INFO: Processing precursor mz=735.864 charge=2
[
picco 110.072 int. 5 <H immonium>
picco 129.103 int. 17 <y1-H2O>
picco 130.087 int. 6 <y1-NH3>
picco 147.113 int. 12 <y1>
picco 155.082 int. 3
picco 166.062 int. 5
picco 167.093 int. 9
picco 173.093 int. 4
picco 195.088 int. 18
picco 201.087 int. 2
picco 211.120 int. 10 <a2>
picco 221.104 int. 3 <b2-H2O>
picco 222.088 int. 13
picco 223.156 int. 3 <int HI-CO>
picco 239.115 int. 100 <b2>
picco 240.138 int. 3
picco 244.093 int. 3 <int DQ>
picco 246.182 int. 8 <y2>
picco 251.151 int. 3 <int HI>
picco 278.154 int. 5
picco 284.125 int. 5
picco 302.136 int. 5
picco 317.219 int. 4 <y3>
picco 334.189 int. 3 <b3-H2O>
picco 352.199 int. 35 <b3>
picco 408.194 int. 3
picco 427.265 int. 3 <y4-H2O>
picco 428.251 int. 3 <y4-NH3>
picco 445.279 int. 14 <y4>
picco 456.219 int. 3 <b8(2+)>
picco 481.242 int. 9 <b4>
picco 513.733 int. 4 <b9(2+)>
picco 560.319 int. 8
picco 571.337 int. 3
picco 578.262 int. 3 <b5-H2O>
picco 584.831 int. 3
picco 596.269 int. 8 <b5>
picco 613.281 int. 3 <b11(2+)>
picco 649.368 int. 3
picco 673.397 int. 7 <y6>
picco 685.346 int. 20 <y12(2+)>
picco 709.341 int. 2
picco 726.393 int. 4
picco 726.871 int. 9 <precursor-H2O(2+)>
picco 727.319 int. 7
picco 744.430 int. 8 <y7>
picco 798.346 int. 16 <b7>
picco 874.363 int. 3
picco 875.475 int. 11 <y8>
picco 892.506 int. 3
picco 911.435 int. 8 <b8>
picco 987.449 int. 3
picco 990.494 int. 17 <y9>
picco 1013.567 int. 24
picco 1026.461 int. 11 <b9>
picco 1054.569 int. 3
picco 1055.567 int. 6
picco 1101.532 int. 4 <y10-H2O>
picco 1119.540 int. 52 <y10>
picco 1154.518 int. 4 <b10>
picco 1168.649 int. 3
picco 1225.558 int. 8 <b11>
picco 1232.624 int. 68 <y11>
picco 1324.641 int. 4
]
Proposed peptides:
1. THIEDMALDQAVK (0.90)
Modified residues: none; Molecular formula: C62H103N17O22S; Calculated mass: 1469.7184 Da; Backbone bonds with an ion: 12 of 12; Taxon: Nitratidesulfovibrio vulgaris; Observed mass: 1469.713 Da

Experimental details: The study's record names Nitratidesulfovibrio vulgaris str. Hildenborough and Methanococcus maripaludis S2. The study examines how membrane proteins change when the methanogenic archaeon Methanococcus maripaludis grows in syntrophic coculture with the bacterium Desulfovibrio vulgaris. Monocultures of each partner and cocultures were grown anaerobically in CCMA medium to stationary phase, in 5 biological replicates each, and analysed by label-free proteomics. Sample conditions: material: whole cells; medium: CCMA medium, anaerobic, 37 °C; time: stationary phase. Digest: trypsin. Fragmentation: HCD; instrument: Orbitrap Exploris 480.